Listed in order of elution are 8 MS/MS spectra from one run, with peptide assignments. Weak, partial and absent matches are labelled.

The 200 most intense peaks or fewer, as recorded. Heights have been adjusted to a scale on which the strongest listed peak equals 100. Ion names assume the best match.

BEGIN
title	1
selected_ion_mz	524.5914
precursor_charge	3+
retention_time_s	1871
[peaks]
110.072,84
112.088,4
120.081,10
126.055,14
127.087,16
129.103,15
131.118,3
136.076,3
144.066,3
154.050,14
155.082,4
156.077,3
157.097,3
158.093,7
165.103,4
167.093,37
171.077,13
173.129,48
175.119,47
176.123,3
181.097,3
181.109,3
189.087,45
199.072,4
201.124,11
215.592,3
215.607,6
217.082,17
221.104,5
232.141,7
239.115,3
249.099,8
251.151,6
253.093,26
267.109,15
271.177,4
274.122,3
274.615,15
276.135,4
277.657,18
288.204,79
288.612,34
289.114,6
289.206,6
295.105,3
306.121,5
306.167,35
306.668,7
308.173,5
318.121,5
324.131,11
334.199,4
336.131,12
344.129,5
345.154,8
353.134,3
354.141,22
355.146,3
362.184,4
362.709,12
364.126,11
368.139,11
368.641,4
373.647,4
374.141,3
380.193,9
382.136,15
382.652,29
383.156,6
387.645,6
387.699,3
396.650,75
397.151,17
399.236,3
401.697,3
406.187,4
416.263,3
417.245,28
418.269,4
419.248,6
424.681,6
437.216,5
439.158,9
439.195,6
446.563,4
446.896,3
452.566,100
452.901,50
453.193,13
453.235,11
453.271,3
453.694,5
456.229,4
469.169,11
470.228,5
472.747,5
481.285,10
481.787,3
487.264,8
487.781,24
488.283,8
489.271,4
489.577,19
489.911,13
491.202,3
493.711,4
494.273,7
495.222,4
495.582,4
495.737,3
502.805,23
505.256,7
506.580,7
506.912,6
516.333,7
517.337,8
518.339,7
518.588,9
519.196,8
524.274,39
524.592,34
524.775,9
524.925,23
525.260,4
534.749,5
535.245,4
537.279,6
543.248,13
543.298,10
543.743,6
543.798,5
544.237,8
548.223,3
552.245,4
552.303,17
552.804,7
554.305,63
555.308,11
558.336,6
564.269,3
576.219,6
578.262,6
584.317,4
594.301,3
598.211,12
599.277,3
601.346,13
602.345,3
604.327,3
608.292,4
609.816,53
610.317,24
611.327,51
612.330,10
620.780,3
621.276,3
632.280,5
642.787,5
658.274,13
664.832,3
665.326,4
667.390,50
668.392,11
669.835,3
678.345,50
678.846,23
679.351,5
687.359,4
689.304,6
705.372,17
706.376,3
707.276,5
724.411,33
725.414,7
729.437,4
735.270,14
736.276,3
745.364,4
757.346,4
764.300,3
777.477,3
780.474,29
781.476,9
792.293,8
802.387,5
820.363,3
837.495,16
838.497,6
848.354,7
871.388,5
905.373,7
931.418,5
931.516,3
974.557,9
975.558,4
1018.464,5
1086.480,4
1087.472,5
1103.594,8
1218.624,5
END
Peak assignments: -
Sequences that fit: no confident match

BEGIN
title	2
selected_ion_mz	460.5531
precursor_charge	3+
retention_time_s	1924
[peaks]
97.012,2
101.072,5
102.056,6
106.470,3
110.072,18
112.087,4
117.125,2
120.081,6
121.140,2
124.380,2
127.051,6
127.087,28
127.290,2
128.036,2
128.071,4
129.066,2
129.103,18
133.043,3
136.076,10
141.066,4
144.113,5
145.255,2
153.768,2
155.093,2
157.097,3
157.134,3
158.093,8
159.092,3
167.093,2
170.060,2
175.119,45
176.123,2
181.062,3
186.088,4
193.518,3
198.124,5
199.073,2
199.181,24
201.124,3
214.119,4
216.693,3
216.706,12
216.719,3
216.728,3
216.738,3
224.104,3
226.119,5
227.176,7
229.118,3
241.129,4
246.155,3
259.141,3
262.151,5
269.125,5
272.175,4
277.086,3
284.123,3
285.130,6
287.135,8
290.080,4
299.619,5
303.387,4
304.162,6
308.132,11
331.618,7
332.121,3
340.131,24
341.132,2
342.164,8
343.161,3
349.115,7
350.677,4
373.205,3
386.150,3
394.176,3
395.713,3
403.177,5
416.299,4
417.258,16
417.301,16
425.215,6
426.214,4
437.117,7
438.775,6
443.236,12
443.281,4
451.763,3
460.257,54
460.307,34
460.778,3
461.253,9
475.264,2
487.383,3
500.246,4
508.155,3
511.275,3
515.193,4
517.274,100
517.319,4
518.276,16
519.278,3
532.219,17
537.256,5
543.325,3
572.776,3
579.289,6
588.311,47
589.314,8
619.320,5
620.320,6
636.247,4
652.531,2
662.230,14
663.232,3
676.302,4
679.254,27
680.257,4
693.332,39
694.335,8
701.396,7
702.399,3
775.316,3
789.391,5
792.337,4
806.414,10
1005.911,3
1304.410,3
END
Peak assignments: 175.119 y1 +R, 304.162 y2 +E, 517.274 y5 +GGV, 259.141 y5^2+, 588.311 y6 +A, 701.396 y7 +I, 403.177 b3 +[Carbamyl]-KAC[Carbamidomethyl], 532.219 b4 +E, 679.254 b5 +M[Oxidation], 340.131 b5^2+, 792.337 b6 +I, 158.093 y1-NH3, 287.135 y2-NH3, 500.246 y5-NH3, 226.119 b2-NH3, 386.150 b3-NH3, 515.193 b4-NH3, 662.230 b5-NH3, 331.618 b5-NH3^2+, 775.316 b6-NH3, 144.113 a1, 101.072 internal AG-CO, 129.066 internal AG, 129.103 internal GV-CO, 157.097 internal GV, 186.088 internal AGG, 201.124 internal VE-CO, 214.119 internal GGV, 229.118 internal VE, 277.086 internal EM[Oxidation], 290.080 internal C[Carbamidomethyl]E, 343.161 internal GGVE, 437.117 internal C[Carbamidomethyl]EM[Oxidation], 508.155 internal AC[Carbamidomethyl]EM[Oxidation], 102.056 Imm-E, 112.087 Imm-R-NH3, 133.043 Imm-C(cam), 176.123 y1 13C, 332.121 b5-NH3^2+ 13C, 518.276 y5 13C, 519.278 y5 13C2, 589.314 y6 13C, 663.232 b5-NH3 13C, 680.257 b5 13C, 702.399 y7 13C
Sequences that fit:
1) [Carbamyl]-KAC[Carbamidomethyl]EM[Oxidation]IAGGVER (55%)
2) K[Carbamyl]AC[Carbamidomethyl]EM[Oxidation]IAGGVER (25%)
3) other (20%)

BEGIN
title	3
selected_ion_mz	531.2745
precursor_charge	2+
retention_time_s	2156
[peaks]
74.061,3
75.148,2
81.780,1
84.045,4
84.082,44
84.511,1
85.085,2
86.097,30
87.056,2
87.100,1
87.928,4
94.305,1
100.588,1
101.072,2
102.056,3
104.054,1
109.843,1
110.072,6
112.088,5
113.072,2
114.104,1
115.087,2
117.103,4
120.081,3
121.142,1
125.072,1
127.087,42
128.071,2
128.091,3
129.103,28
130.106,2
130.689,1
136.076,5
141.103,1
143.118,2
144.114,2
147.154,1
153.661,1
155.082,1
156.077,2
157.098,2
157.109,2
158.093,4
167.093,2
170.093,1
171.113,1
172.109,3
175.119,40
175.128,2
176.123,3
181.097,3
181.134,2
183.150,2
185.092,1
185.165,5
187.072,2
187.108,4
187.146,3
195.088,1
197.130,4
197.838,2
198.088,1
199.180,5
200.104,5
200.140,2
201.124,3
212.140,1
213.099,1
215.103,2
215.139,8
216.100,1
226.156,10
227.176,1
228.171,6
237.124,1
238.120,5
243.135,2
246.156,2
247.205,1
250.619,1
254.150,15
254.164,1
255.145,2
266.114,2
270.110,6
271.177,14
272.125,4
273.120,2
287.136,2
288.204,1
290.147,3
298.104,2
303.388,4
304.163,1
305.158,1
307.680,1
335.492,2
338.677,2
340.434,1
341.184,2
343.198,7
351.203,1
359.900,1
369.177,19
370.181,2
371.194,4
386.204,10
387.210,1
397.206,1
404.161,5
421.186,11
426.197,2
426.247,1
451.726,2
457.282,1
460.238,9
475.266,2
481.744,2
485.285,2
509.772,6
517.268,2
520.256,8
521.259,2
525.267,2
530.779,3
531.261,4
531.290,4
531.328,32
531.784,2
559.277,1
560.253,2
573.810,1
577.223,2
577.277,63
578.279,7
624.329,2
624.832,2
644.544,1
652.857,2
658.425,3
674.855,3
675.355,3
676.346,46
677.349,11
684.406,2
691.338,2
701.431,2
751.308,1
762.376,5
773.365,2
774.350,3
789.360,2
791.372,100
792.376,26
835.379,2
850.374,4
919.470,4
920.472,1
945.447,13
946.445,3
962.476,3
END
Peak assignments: 175.119 y1 +R, 290.147 y2 +D, 421.186 y3 +M, 520.256 y4 +V, 577.277 y5 +G, 676.346 y6 +V, 338.677 y6^2+, 791.372 y7 +D, 962.476 y8 +K[Carbamyl], 481.744 y8^2+, 271.177 b2 +VK[Carbamyl], 386.204 b3 +D, 157.109 y1-H2O, 158.093 y1-NH3, 273.120 y2-NH3, 404.161 y3-NH3, 560.253 y5-NH3, 773.365 y7-H2O, 774.350 y7-NH3, 945.447 y8-NH3, 254.150 b2-NH3, 369.177 b3-NH3, 525.267 b5-NH3, 129.103 internal VG-CO, 157.098 internal VG, 187.108 internal DV-CO, 215.103 internal DV, 272.125 internal DVG, 287.136 internal K[Carbamyl]D, 371.194 internal DVGV, 104.054 Imm-M, 112.088 Imm-R-NH3, 130.106 internal VG-CO 13C, 176.123 y1 13C, 370.181 b3-NH3 13C, 387.210 b3 13C, 521.259 y4 13C, 578.279 y5 13C, 677.349 y6 13C, 792.376 y7 13C, 946.445 y8-NH3 13C
Sequences that fit:
1) VK[Carbamyl]DVGVMDR (85%)
2) other (15%)
Calculated mass: 1060.5335 Da
Error: +0.9 ppm
Explained intensity: 52%
Bonds covered: 8 of 8
Stretches of unproven order: none

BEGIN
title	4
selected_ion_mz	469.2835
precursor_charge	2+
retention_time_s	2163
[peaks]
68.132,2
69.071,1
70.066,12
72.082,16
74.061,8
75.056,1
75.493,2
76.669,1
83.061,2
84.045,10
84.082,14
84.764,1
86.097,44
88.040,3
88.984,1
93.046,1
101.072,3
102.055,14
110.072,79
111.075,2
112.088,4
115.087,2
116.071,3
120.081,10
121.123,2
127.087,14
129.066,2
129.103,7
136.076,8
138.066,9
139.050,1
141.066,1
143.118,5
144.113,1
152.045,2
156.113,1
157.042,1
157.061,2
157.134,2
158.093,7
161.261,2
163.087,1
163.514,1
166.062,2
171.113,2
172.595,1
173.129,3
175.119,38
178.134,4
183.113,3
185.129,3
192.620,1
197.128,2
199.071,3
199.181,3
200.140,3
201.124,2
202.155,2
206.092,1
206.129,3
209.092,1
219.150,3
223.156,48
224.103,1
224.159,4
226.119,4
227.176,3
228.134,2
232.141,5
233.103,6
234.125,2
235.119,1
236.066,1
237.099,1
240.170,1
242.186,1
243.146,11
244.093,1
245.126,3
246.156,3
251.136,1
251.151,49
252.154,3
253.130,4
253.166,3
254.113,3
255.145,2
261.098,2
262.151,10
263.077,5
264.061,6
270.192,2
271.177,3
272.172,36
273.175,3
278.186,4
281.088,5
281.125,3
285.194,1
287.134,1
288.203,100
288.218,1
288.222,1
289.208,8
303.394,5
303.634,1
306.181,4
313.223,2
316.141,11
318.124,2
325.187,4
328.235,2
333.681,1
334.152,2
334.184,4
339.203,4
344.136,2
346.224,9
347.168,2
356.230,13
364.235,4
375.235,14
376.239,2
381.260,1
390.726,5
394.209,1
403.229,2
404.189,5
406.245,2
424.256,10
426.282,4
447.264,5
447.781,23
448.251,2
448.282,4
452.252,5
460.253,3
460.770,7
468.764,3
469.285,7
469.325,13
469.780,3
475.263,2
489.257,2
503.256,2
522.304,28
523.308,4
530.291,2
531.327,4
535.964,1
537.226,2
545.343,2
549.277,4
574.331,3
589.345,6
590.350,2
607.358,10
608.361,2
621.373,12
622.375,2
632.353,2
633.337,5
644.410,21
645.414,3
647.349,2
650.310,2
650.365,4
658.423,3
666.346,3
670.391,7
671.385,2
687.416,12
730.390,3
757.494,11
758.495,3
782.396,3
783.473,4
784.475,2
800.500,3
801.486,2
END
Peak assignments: 175.119 y1 +R, 288.203 y2 +I, 403.229 y3 +D, 574.331 y4 +K[Carbamyl], 687.416 y5 +L, 800.500 y6 +L, 251.151 b2 +HL, 364.235 b3 +L, 650.365 b5 +K[Carbamyl]D, 158.093 y1-NH3, 270.192 y2-H2O, 271.177 y2-NH3, 670.391 y5-NH3, 783.473 y6-NH3, 346.224 b3-H2O, 632.353 b5-H2O, 633.337 b5-NH3, 223.156 a2, 460.770 prec-NH3^2+, 469.285 prec^2+, 199.181 internal LL-CO, 227.176 internal LL, 285.194 internal LK[Carbamyl], 287.134 internal K[Carbamyl]D, 86.097 Imm-L/I, 88.040 Imm-D, 110.072 Imm-H, 112.088 Imm-R-NH3, 111.075 Imm-H 13C, 224.159 a2 13C, 252.154 b2 13C, 289.208 y2 13C, 784.475 y6-NH3 13C
Sequences that fit:
1) HLLK[Carbamyl]DIR (90%)
Calculated mass: 936.5505 Da
Error: +2.1 ppm
Explained intensity: 42%
Bonds covered: 6 of 6
Stretches of unproven order: none

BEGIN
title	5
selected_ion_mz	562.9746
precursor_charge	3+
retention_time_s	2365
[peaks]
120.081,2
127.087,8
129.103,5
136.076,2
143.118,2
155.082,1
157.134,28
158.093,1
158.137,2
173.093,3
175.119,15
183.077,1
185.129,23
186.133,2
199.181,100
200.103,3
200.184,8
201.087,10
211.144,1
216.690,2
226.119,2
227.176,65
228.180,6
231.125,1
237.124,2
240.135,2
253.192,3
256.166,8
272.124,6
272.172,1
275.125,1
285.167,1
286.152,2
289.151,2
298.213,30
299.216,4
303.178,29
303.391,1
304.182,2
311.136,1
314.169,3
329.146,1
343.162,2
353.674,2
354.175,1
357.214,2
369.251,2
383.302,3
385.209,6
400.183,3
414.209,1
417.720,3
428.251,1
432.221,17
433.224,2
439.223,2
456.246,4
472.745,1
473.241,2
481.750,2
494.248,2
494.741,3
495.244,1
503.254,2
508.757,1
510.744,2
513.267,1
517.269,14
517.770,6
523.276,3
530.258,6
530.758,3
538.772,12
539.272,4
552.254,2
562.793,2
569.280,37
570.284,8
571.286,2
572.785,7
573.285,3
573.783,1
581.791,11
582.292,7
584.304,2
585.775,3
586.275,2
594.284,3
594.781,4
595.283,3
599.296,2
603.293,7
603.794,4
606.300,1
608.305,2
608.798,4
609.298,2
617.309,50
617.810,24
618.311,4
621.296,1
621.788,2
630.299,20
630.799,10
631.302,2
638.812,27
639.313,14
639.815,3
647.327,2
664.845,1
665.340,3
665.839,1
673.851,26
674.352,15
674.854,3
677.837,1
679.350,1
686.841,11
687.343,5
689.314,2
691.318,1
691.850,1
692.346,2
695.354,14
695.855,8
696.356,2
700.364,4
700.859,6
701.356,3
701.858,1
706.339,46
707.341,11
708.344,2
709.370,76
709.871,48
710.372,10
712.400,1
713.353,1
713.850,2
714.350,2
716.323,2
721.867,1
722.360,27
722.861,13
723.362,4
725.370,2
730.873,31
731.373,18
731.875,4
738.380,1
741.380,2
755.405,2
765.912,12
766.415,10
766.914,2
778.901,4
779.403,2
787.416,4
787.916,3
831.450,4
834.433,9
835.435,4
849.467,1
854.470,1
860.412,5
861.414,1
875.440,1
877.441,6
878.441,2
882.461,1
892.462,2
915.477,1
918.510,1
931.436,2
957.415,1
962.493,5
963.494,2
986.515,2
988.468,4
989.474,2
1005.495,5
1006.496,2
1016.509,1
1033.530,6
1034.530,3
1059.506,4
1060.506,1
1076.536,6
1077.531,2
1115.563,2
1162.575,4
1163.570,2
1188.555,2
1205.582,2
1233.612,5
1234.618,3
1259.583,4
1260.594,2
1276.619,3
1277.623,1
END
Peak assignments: -
Sequences that fit: no confident match

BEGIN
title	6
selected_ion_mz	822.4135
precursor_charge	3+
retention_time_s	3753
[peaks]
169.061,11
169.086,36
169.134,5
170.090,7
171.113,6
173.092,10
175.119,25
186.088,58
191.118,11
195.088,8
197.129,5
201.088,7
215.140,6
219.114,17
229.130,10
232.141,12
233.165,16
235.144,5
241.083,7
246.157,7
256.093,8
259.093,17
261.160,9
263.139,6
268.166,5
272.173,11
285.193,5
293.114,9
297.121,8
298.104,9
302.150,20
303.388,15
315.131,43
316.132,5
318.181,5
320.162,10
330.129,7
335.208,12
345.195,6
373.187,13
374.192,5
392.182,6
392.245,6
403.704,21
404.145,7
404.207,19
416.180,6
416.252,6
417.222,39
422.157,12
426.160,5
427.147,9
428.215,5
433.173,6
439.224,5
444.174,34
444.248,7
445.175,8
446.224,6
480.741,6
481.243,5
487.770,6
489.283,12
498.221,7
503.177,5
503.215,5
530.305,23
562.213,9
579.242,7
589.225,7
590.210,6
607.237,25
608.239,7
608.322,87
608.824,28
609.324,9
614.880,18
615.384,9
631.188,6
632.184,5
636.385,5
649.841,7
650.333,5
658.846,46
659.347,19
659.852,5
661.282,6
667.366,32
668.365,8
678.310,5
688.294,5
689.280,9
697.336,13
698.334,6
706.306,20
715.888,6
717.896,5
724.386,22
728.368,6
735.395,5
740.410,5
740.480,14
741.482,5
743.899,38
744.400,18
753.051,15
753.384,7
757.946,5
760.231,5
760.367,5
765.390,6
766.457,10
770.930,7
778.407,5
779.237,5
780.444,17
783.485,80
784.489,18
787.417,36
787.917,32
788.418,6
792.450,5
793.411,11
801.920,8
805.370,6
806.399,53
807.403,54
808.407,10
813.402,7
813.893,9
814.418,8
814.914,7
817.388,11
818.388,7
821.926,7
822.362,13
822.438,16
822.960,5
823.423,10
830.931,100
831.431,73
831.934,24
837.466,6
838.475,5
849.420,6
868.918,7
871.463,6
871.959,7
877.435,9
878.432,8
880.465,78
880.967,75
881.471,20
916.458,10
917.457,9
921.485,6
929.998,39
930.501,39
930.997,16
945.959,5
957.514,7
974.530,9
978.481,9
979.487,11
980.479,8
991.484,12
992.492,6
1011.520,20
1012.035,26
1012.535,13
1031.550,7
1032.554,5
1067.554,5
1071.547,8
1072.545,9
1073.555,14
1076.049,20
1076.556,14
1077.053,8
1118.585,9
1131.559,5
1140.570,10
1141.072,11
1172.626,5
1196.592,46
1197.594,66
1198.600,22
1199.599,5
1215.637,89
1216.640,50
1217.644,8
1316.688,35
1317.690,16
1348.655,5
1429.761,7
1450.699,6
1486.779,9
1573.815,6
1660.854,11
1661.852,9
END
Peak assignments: 175.119 y1 +R, 246.157 y2 +A, 417.222 y4 +GN, 530.305 y5 +I, 667.366 y6 +H, 780.444 y7 +I, 974.530 y8 +H[Carbamidomethyl], 487.770 y8^2+, 1031.550 y9 +G, 1118.585 y10 +S, 1215.637 y11 +P, 608.322 y11^2+, 1316.688 y12 +T, 658.846 y12^2+, 1429.761 y13 +I, 1486.779 y14 +G, 743.899 y14^2+, 1573.815 y15 +S, 787.417 y15^2+, 1660.854 y16 +S, 830.931 y16^2+, 880.465 y17^2+ +V, 929.998 y18^2+ +V, 1076.049 y20^2+ +EY, 1140.570 y21^2+ +E, 186.088 b2 +NA, 315.131 b3 +E, 444.174 b4 +E, 607.237 b5 +Y, 706.306 b6 +V, 805.370 b7 +V, 229.130 y2-NH3, 650.333 y6-NH3, 649.841 y12-H2O^2+, 778.407 y15-H2O^2+, 871.463 y17-H2O^2+, 921.485 y18-NH3^2+, 169.061 b2-NH3, 297.121 b3-H2O, 298.104 b3-NH3, 426.160 b4-H2O, 427.147 b4-NH3, 589.225 b5-H2O, 590.210 b5-NH3, 688.294 b6-H2O, 689.280 b6-NH3, 416.180 a4, 579.242 a5, 678.310 a6, 171.113 internal GI, 173.092 internal AE-CO, 197.129 internal IT-H2O, 201.088 internal AE, 215.140 internal IT, 235.144 internal YV-CO, 241.083 internal EE-H2O, 259.093 internal EE, 263.139 internal YV, 293.114 internal EY, 330.129 internal AEE, 392.182 internal EYV, 404.145 internal EEY-H2O, 422.157 internal EEY, 316.132 b3 13C, 445.175 b4 13C, 608.239 b5 13C, 608.824 y11^2+ 13C, 609.324 y11^2+ 13C2, 659.347 y12^2+ 13C, 659.852 y12^2+ 13C2, 668.365 y6 13C, 744.400 y14^2+ 13C, 787.917 y15^2+ 13C, 788.418 y15^2+ 13C2, 831.431 y16^2+ 13C, 831.934 y16^2+ 13C2, 871.959 y17-H2O^2+ 13C, 880.967 y17^2+ 13C, 881.471 y17^2+ 13C2, 930.501 y18^2+ 13C, 930.997 y18^2+ 13C2, 1032.554 y9 13C, 1076.556 y20^2+ 13C, 1077.053 y20^2+ 13C2, 1141.072 y21^2+ 13C, 1216.640 y11 13C, 1217.644 y11 13C2, 1317.690 y12 13C, 1661.852 y16 13C
Sequences that fit:
1) NAEEYVVSSGITPSGH[Carbamidomethyl]IHIGNAR (70%)
2) other (30%)

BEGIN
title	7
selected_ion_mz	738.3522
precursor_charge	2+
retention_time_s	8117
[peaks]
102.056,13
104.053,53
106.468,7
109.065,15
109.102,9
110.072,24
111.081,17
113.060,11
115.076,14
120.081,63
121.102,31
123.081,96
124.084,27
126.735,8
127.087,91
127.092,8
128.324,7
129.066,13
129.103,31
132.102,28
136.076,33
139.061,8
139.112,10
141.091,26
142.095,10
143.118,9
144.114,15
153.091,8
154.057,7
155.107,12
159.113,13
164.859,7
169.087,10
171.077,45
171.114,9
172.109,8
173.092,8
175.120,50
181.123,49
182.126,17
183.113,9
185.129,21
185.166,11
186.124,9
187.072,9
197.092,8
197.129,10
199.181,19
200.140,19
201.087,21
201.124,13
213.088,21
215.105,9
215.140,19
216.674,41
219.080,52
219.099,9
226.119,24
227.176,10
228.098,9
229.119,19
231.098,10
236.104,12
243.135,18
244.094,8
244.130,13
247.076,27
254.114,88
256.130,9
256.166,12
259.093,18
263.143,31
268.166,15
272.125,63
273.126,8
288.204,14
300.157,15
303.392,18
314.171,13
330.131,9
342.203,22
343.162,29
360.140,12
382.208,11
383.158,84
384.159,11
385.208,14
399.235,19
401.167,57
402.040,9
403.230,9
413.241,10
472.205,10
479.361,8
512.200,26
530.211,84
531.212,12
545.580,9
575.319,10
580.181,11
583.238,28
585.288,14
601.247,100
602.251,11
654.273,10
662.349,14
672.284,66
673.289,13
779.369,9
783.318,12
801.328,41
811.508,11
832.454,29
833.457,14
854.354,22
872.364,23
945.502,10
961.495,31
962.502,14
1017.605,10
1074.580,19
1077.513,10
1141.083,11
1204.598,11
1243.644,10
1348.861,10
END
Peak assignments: 132.102 y1 +L, 263.143 y2 +M, 171.077 b2 +[Formyl]-AA, 272.125 b3 +T, 401.167 b4 +E, 530.211 b5 +E, 601.247 b6 +A, 672.284 b7 +A, 801.328 b8 +E, 872.364 b9 +A, 254.114 b3-H2O, 383.158 b4-H2O, 512.200 b5-H2O, 583.238 b6-H2O, 654.273 b7-H2O, 783.318 b8-H2O, 854.354 b9-H2O, 244.130 a3, 314.171 internal EAL, 330.131 internal EEA, 342.203 internal LID, 343.162 internal AAEA, 360.140 internal TEE, 385.208 internal AEAL, 413.241 internal ALID, 102.056 Imm-E, 104.053 Imm-M, 273.126 b3 13C, 384.159 b4-H2O 13C, 531.212 b5 13C, 602.251 b6 13C, 673.289 b7 13C
Sequences that fit:
1) [Formyl]-AATEEAAEALIDML (90%)
Calculated mass: 1474.6861 Da
Error: +2.5 ppm
Explained intensity: 39%
Bonds covered: 10 of 13
Stretches of unproven order: A1-A2, L10-D12

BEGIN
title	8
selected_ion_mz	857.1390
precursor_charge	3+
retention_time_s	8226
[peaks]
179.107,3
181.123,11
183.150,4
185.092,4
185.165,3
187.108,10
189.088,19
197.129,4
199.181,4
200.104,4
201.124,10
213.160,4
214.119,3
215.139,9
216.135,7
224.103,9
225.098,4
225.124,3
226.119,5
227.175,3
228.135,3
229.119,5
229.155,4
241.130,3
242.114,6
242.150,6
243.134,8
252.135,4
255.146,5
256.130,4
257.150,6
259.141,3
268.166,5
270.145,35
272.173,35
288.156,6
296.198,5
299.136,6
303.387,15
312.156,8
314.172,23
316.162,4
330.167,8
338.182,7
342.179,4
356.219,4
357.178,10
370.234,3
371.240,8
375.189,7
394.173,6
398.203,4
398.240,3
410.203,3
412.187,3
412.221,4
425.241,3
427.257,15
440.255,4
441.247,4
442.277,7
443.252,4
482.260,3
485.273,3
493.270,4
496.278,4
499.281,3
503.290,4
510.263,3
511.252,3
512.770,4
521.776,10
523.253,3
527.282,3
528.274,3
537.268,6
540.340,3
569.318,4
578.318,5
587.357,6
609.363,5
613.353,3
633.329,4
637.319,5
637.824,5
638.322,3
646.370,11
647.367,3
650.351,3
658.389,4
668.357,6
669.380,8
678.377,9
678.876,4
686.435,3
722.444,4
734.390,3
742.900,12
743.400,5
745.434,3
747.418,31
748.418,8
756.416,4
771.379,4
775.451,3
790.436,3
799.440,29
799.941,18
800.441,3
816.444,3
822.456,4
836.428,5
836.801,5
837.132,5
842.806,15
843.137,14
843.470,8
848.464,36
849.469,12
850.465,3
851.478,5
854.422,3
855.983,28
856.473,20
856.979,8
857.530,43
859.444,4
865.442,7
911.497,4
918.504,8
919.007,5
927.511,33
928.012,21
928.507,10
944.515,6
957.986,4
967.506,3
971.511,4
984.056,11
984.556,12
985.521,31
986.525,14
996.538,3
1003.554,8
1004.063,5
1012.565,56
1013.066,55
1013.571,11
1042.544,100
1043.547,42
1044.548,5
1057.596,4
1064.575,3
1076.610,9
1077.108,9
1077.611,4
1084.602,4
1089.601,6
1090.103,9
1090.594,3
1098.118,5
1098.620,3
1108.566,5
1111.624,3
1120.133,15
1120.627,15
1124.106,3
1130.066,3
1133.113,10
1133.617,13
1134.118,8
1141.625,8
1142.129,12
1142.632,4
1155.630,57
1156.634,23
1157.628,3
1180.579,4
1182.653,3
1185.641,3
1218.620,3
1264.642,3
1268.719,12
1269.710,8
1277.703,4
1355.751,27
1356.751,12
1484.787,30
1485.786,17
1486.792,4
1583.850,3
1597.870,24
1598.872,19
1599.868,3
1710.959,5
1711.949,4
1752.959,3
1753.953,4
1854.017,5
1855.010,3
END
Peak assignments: 272.173 y2 +PR, 371.240 y3 +V, 442.277 y4 +A, 646.370 y6 +GF, 747.418 y7 +T, 848.464 y8 +T, 985.521 y9 +H, 493.270 y9^2+, 1042.544 y10 +G, 521.776 y10^2+, 1155.630 y11 +I, 578.318 y11^2+, 1268.719 y12 +L, 1355.751 y13 +S, 678.377 y13^2+, 1484.787 y14 +E, 742.900 y14^2+, 1597.870 y15 +I, 799.440 y15^2+, 1710.959 y16 +I, 1098.118 y20^2+, 1141.625 y21^2+ +S, 189.088 b2 +TS, 288.156 b3 +V, 375.189 b4 +S, 1064.575 b20^2+, 255.146 y2-NH3, 967.506 y9-H2O, 512.770 y10-H2O^2+, 569.318 y11-H2O^2+, 734.390 y14-NH3^2+, 790.436 y15-H2O^2+, 911.497 y17-H2O^2+, 1089.601 y20-NH3^2+, 1133.113 y21-NH3^2+, 1182.653 y22-NH3^2+, 270.145 b3-H2O, 357.178 b4-H2O, 187.108 internal SV, 197.129 internal VP, 199.181 internal II-CO, 201.124 internal SL, 215.139 internal LE-CO, 225.124 internal LE-H2O, 227.175 internal II, 243.134 internal LE, 268.166 internal AVP, 312.156 internal IES-H2O, 330.167 internal IES, 356.219 internal LEI, 443.252 internal IIES, 485.273 internal K[Carbamidomethyl]GLE, 678.876 y13^2+ 13C, 743.400 y14^2+ 13C, 748.418 y7 13C, 799.941 y15^2+ 13C, 800.441 y15^2+ 13C2, 849.469 y8 13C, 850.465 y8 13C2, 986.525 y9 13C, 1043.547 y10 13C, 1044.548 y10 13C2, 1090.103 y20-NH3^2+ 13C, 1098.620 y20^2+ 13C, 1133.617 y21-NH3^2+ 13C, 1134.118 y21-NH3^2+ 13C2, 1142.129 y21^2+ 13C, 1142.632 y21^2+ 13C2, 1156.634 y11 13C, 1157.628 y11 13C2, 1356.751 y13 13C, 1485.786 y14 13C, 1486.792 y14 13C2, 1598.872 y15 13C, 1599.868 y15 13C2, 1711.949 y16 13C
Sequences that fit:
1) TSVSK[Carbamidomethyl]GLEIIESLIGHTTGFAVPR (40%)
2) TSVSKGLE[Carbamidomethyl]IIESLIGHTTGFAVPR (35%)
3) other (25%)

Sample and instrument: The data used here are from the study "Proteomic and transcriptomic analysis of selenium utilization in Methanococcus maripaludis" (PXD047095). Sample species: Methanococcus maripaludis. Sample details: strain: JJ (DSM 2067); genome: CP026606; material: cells; medium: McSe medium. Proteolytic enzyme: trypsin. The spectra come from Q Exactive, and fragmentation was by HCD.